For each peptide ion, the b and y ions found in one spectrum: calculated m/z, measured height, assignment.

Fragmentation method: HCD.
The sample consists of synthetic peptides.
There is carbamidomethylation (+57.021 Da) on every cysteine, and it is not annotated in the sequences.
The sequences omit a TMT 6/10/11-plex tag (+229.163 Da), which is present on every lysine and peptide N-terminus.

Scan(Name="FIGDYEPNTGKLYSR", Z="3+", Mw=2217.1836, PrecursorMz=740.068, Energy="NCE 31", msms=[(377.239, 0.22, "b1"), (490.323, 0.11, "b2"), (632.864, 1.00, "y9²⁺"), (662.371, 0.56, "b4"), (778.917, 0.67, "y11²⁺"), (825.434, 0.11, "b5"), (864.941, 0.22, "y13²⁺"), (921.483, 0.22, "y14²⁺"), (954.477, 0.44, "b6"), (1022.543, 0.11, "b14²⁺"), (1264.721, 0.11, "y9")])

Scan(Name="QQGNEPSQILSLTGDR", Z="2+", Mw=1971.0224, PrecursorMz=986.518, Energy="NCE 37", msms=[(175.119, 0.81, "y1"), (290.146, 0.04, "y2"), (347.167, 0.13, "y3"), (358.229, 0.91, "b1"), (448.215, 0.18, "y4"), (486.287, 0.43, "b2"), (543.309, 0.20, "b3"), (561.299, 0.14, "y5"), (648.331, 0.28, "y6"), (657.352, 0.49, "b4"), (658.346, 0.10, "y12²⁺"), (761.415, 0.23, "y7"), (786.394, 1.00, "b5"), (874.499, 0.14, "y8"), (883.447, 0.04, "b6"), (970.479, 0.13, "b7"), (1002.558, 0.07, "y9"), (1089.590, 0.06, "y10"), (1098.538, 0.37, "b8"), (1186.643, 0.88, "y11"), (1211.622, 0.16, "b9"), (1315.685, 0.11, "y12"), (1324.706, 0.09, "b10"), (1411.738, 0.06, "b11"), (1429.728, 0.08, "y13"), (1486.750, 0.23, "y14"), (1524.822, 0.01, "b12"), (1614.808, 0.12, "y15"), (1797.918, 0.09, "b15")])

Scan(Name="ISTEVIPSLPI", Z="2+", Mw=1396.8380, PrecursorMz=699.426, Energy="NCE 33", msms=[(229.155, 1.00, "y2"), (342.239, 0.04, "y3"), (343.254, 0.02, "b1"), (526.324, 0.07, "y5"), (531.334, 0.01, "b3"), (660.377, 0.14, "b4"), (759.445, 0.47, "b5"), (872.529, 0.78, "b6"), (969.582, 0.01, "b7"), (1056.614, 0.12, "b8"), (1169.698, 0.11, "b9")])